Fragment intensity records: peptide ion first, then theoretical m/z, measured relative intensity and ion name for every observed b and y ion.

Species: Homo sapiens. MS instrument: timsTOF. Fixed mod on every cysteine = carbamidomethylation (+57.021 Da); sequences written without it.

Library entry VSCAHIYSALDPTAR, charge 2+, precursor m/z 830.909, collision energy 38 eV
<pre>
444.257 / 42 y4,
555.234 / 45 b5,
559.283 / 98 y5,
668.318 / 24 b6,
672.367 / 48 y6,
830.437 / 58 y8,
831.382 / 85 b7,
918.414 / 37 b8,
993.500 / 35 y9,
1106.584 / 67 y10,
1217.562 / 27 b11,
1243.643 / 100 y11,
1314.680 / 33 y12
</pre>

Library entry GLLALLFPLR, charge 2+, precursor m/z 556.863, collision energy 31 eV
<pre>
284.197 / 42 b3,
355.234 / 22 b4,
385.256 / 45 y3,
468.318 / 32 b5,
532.324 / 100 y4,
581.402 / 53 b6,
645.408 / 45 y5,
758.492 / 41 y6,
829.529 / 79 y7,
942.614 / 65 y8
</pre>

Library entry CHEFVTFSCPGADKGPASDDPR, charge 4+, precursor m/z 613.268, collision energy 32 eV
<pre>
272.172 / 73 y2,
427.139 / 23 b3,
504.716 / 45 b8^2,
574.208 / 34 b4,
589.258 / 18 y5,
593.278 / 32 y12^2,
641.805 / 100 y13^2,
660.295 / 31 y6,
673.276 / 37 b5,
721.820 / 31 y14^2,
757.348 / 36 y7,
774.324 / 29 b6,
814.369 / 34 y8,
921.392 / 27 b7,
942.464 / 11 y9,
1008.424 / 22 b8,
1012.463 / 41 y19^2,
1057.491 / 31 y10,
1168.455 / 15 b9,
1282.602 / 12 y13
</pre>

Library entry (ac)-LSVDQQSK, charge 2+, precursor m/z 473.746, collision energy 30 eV
<pre>
243.134 / 28 b2,
342.202 / 25 b3,
585.288 / 19 b5,
605.289 / 100 y5,
704.357 / 62 y6,
713.346 / 15 b6
</pre>

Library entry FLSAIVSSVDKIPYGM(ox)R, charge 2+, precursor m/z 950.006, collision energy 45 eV
<pre>
261.160 / 100 b2,
348.192 / 46 b3,
631.381 / 83 b6,
639.292 / 74 y5,
752.376 / 34 y6,
995.498 / 58 y8,
1094.566 / 24 y9,
1181.598 / 43 y10,
1260.720 / 56 b12,
1638.852 / 47 y15
</pre>